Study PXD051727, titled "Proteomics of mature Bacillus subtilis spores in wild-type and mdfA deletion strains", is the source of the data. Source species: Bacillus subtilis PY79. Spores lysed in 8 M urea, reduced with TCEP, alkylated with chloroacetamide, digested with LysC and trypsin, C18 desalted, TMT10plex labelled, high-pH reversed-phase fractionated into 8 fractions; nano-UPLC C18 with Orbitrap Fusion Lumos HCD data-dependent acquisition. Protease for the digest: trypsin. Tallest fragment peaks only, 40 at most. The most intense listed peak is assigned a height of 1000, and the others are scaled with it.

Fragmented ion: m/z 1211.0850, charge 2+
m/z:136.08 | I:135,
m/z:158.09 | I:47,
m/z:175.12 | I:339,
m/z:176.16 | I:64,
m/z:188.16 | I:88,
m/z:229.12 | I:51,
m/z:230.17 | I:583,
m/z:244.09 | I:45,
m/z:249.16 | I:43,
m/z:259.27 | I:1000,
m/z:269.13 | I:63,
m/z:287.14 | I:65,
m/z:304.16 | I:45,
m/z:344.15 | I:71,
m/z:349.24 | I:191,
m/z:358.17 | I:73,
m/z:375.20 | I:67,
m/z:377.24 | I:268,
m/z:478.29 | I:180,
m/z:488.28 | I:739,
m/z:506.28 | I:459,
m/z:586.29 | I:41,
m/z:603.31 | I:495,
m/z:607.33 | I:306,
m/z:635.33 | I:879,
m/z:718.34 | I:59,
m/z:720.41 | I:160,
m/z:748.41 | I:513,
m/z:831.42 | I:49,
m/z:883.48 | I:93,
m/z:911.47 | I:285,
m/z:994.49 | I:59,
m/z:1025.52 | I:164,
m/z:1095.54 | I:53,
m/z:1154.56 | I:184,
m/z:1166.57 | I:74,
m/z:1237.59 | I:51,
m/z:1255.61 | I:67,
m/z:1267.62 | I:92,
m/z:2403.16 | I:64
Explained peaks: 635.33 b3, 488.28 y4, 230.17 intact tag, 748.41 b4, 603.31 y5, 506.28 b2, 175.12 y1, 607.33 a3, 911.47 b5, 377.24 b1, 349.24 a1, 1154.56 b7, 478.29 a2, 1025.52 b6, 720.41 a4, 136.08 Imm-Y, 883.48 a5, 1267.62 y11, 1166.57 y10, 358.17 y3-17, 344.15 int IDD, 1255.61 b8, 375.20 y3, 287.14 y2-17, 718.34 y6, 994.49 y8, 1095.54 y9, 229.12 int ID, 1237.59 b8-18, 831.42 y7, 158.09 y1-17, 304.16 y2, 244.09 int NE, 586.29 y5-17
Peptide: [TMT6plex]-FEELYNETATYIDDLAER
Reliability: almost certain, 99%
Modifications: a TMT 6/10/11-plex tag on the N-terminus
Molecular formula: C105[13C]4H162N23[15N]O38
Monoisotopic mass: 2420.1586 Da
Explained intensity: 84%
Cleavages seen: 17 of 17
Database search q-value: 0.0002
Organism: Bacillus subtilis